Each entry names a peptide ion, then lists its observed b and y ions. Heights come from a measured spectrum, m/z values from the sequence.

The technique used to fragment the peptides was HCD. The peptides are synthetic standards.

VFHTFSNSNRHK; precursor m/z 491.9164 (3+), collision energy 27
147.113 70 y1
247.144 120 b2
284.172 10 y2
384.203 180 b3
421.715 40 y7++
485.251 30 b4
495.249 90 y8++
545.773 549 y9++
554.316 30 y4
595.789 30 b10++
614.302 999 y10++
641.348 40 y5
664.318 80 b11++
687.837 220 y11++
755.391 30 y6
842.423 30 y7
989.491 60 y8
1090.539 30 y9

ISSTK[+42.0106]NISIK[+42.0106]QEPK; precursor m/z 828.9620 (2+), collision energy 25
147.113 10 y1
201.123 40 b2
244.166 250 y2
373.208 80 y3
501.267 130 y4
559.309 80 b5
634.864 90 y10++
671.372 360 y5
673.352 140 b6
685.388 100 y11++
728.904 220 y12++
772.420 130 y13++
784.456 130 y6
786.436 200 b7
871.488 999 y7
873.468 10 b8
984.572 260 y8
986.552 20 b9
1098.615 519 y9
1156.657 40 b10
1268.721 160 y10
1284.716 20 b11
1369.769 50 y11
1413.758 70 b12
1456.801 20 y12

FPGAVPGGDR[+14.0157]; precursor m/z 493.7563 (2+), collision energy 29
189.135 60 y1
245.128 60 b2
258.132 30 y5++
302.150 40 b3
373.187 110 b4
418.204 30 y4
420.222 490 y9++
472.255 130 b5
515.257 999 y5
614.326 140 y6
685.363 70 y7
742.384 390 y8
839.437 60 y9

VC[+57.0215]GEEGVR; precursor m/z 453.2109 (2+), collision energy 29
175.119 60 y1
260.106 190 b2
331.209 110 y3
403.677 380 y7++
460.251 130 y4
589.294 60 y5
646.315 999 y6
806.346 390 y7

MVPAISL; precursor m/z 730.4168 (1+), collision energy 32
219.134 90 y2
231.116 140 b2
328.169 90 b3
332.218 160 y3
399.206 200 b4
500.308 999 y5
512.290 70 b5

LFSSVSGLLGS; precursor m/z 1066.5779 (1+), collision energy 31
261.160 999 b2
276.155 649 y3
348.192 799 b3
435.224 375 b4
533.293 350 y6
678.346 774 b7
791.430 849 b8
904.514 325 b9

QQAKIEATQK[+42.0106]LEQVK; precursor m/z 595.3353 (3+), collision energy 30
147.113 350 y1
246.181 200 y2
257.124 110 b2
328.162 50 b3
374.240 180 y3
393.740 160 y6++
435.738 20 b8++
456.257 20 b4
457.769 120 y7++
499.767 20 b9++
503.282 619 y4
508.293 120 y8++
584.820 20 b10++
616.366 999 y5
698.383 20 b6
728.922 20 y12++
764.441 200 y13++
769.420 70 b7
786.472 959 y6
819.446 20 b14++
870.468 70 b8
914.531 300 y7
998.527 310 b9
1015.578 240 y8
1086.615 90 y9
1215.658 20 y10
1328.742 20 y11

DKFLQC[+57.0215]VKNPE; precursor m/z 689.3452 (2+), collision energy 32
148.060 20 y1
244.129 150 b2
245.113 999 y2
359.156 110 y3
391.198 140 b3
487.251 110 y4
504.282 80 b4
567.292 80 b9++
567.784 30 y9++
586.320 30 y5
615.819 40 b10++
631.832 30 y10++
632.340 60 b5
746.350 40 y6
792.371 30 b6
874.409 50 y7
891.439 100 b7
987.493 40 y8
1019.534 70 b8
1133.577 90 b9
1134.561 80 y9

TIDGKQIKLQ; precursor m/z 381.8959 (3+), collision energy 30
147.076 979 y1
215.139 270 b2
258.145 20 b5++
260.160 460 y2
379.250 190 y6++
388.255 509 y3
407.761 559 y7++
465.274 999 y8++
501.340 460 y4
521.816 240 y9++
629.398 380 y5
643.341 30 b6
757.493 20 y6
814.515 40 y7
929.541 50 y8